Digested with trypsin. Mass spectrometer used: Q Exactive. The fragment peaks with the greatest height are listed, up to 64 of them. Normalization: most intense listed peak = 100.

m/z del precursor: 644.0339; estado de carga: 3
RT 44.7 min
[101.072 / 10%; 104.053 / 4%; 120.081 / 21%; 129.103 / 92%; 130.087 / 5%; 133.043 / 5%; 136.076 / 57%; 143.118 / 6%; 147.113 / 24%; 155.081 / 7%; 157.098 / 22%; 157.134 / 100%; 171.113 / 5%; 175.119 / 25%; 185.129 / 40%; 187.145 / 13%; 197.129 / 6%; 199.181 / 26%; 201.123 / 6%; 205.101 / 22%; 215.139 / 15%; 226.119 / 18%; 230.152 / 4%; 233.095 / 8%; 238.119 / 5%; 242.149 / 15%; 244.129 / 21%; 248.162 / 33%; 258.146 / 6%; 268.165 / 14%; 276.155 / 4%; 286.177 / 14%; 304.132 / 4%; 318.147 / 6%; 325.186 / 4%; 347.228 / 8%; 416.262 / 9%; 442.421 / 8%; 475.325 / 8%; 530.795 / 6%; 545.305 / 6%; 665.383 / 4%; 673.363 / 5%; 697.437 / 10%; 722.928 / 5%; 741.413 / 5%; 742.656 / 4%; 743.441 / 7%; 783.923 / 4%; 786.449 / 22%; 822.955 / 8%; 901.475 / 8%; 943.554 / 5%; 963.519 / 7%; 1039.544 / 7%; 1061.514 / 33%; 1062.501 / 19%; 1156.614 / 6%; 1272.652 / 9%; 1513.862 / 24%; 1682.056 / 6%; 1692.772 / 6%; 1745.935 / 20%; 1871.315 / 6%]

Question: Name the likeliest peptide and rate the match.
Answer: ALTMALNRQELVDKVTK, 99%

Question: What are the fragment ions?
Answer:
m/z 157.134: a2
m/z 129.103: y1-H2O
m/z 185.129: b2
m/z 248.162: y2
m/z 147.113: y1
m/z 1513.862: y13
m/z 1745.935: y15
m/z 286.177: b3
m/z 268.165: b3-H2O
m/z 101.072: Q immonium
m/z 347.228: y3
m/z 475.325: y4
m/z 822.955: y14²⁺
m/z 130.087: y1-NH3
m/z 665.383: y11²⁺
m/z 230.152: y2-H2O
m/z 304.132: TMA internal
m/z 104.053: M immonium
m/z 783.923: b14-NH3²⁺
Probable second peptide in the scan: IIC[+57.0215]DLQEQLR, charge 2, m/z 644.34; its peaks: y1 175.119, y3 416.262, y4 545.305, y5 673.363, y6 786.449, y7 901.475